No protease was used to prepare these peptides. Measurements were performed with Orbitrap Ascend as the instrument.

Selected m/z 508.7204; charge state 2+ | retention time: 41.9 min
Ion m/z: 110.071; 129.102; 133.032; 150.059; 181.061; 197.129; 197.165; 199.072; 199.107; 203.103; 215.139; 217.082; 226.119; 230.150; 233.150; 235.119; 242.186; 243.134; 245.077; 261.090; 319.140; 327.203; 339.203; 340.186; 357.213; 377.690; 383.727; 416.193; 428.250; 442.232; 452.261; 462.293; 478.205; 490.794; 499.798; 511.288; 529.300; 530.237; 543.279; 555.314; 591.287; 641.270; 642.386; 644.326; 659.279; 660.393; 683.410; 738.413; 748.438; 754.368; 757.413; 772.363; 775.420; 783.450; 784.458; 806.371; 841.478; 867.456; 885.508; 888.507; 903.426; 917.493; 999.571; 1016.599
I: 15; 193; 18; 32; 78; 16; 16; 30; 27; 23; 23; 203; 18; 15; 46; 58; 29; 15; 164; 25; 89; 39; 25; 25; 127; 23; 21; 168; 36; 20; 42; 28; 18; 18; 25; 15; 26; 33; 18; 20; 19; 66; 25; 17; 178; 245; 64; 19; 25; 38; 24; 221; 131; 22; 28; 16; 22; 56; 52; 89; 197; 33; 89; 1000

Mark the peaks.
y6 (772.363), a2 (217.082), y5 (659.279), y3 (416.193), b2 (245.077), y2 (319.140), y5-H2O (641.270), y4 (530.237), internal ENPH (478.205), imm. H (110.071)

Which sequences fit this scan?
DEIENPHY
Posterior probability: 0.99
Probable second peptide in the scan: KLDPTKTTL, charge 2, m/z 508.80; its peaks: y2 (233.150), b2 (242.186), b3 (357.213), y4 (462.293), b5 (555.314), y6 (660.393), b6 (683.410), y7 (775.420), b7 (784.458), b8 (885.508), y8 (888.507)